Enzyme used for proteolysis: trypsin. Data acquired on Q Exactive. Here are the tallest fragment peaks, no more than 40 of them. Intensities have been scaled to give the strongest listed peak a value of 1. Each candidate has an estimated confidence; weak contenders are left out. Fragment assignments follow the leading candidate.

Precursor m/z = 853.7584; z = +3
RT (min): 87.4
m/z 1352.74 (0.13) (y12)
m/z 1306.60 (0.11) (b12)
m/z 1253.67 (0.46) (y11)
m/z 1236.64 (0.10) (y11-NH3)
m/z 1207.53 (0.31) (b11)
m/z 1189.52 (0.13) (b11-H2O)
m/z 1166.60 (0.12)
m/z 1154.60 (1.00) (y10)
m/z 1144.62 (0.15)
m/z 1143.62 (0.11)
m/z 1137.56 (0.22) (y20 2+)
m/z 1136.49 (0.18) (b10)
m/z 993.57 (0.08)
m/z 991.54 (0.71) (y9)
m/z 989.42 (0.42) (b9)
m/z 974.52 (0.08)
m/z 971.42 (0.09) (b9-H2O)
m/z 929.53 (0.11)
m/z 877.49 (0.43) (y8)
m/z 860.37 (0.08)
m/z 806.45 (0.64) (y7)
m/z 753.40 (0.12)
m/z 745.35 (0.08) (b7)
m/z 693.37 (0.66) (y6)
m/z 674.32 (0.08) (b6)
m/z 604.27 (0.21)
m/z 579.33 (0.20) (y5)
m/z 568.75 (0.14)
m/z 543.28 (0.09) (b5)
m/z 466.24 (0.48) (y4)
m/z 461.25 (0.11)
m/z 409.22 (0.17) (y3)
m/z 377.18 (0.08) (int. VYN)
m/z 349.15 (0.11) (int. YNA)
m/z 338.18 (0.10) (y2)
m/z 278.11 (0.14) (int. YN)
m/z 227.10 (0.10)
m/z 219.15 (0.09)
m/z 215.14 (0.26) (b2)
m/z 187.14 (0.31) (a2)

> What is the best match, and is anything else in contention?
TLAQEMADEFAVVYNAINIGAYR
Probability: 0.99

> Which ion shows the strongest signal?
The signal at m/z 1154.60 corresponds to y10, namely the last 10 residues (YNAINIGAYR), charge 1+.